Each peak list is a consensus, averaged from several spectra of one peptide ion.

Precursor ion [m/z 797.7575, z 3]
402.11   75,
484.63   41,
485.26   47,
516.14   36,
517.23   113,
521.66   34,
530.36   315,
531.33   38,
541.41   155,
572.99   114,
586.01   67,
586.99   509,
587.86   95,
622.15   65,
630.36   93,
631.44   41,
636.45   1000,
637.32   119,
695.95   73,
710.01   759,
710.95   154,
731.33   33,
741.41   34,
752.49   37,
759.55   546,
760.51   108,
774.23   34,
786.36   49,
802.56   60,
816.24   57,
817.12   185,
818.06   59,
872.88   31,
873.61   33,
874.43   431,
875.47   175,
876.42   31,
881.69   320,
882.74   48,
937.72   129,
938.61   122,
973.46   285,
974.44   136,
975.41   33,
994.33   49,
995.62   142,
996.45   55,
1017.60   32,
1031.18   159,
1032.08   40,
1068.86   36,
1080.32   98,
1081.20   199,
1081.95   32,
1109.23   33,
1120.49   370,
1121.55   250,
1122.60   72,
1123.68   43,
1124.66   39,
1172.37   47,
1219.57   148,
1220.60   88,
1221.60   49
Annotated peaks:
y5	517.23
y6	630.36
y8	874.43
y9	973.46
y10	1120.49
y11	1219.57
b4	731.33
b5	802.56
b7^2	530.36
b8^2	586.99
b9^2	636.45
b10^2	710.01
b11^2	759.55
b12^2	817.12
b13^2	881.69
b15^2	995.62
b16^2	1031.18
b18^2	1109.23
y7-18	741.41
y6+i	631.44
y8+i	875.47
y9+i	974.44
y10+i	1121.55
y11+i	1220.60
Leading candidate: (itraq4)-AK(itraq4)ENAPC(cam)IVFVDEIDAVGR
Conf.: 0.99
Mods: an iTRAQ 4-plex tag on the N-terminus, an iTRAQ 4-plex tag on K2 and carbamidomethylation on C7 | Monoisotopic mass: 2390.2508 Da | Intensity explained: 70% | Bonds covered: 13 of 18 | Order not shown by the fragments: A1-N4, P6-C7, V17-G18

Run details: In terms of species, the sample is from Arabidopsis thaliana. The spectra were recorded with CID fragmentation. MS2 resolution: low (0.5 m/z tolerance).